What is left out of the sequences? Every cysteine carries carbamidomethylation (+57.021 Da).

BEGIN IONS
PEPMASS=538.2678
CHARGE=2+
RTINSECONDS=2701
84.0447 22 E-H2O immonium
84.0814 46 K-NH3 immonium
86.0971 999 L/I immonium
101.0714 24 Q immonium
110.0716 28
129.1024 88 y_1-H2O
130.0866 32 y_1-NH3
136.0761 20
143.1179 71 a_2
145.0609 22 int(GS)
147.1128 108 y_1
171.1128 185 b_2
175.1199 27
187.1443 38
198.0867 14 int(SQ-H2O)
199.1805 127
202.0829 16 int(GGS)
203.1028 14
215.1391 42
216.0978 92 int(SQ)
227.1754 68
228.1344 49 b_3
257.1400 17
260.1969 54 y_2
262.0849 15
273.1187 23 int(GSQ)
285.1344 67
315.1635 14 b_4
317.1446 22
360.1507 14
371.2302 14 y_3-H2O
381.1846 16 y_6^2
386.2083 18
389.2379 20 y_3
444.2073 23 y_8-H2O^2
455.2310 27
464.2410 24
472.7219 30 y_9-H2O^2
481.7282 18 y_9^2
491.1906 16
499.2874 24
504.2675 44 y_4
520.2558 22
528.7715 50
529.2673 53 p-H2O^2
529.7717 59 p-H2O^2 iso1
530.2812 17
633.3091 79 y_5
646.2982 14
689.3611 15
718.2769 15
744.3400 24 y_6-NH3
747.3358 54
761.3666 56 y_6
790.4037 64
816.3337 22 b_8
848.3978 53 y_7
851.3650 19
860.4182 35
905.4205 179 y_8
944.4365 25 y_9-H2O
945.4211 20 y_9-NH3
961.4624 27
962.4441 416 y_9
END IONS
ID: LGGSQEDQ[Deamidated]IK
Probability: 99%
Competing matches: none
Mods: deamidation on Q8 | Chemical formula: C44H74N12O19 | Monoisotopic mass: 1074.5193 Da | Error: +1.6 ppm | Matched intensity: 76% | Bonds covered: 9 of 9 | Protein match: Transaldolase (TALDO1, P37837)

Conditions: Material from Homo sapiens was analysed. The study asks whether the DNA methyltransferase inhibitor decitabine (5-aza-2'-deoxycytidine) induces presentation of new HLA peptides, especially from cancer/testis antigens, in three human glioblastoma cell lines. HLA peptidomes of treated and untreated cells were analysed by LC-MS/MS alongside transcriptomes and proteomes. Sample conditions: material: glioblastoma cell line cells. Peptides were fragmented with HCD.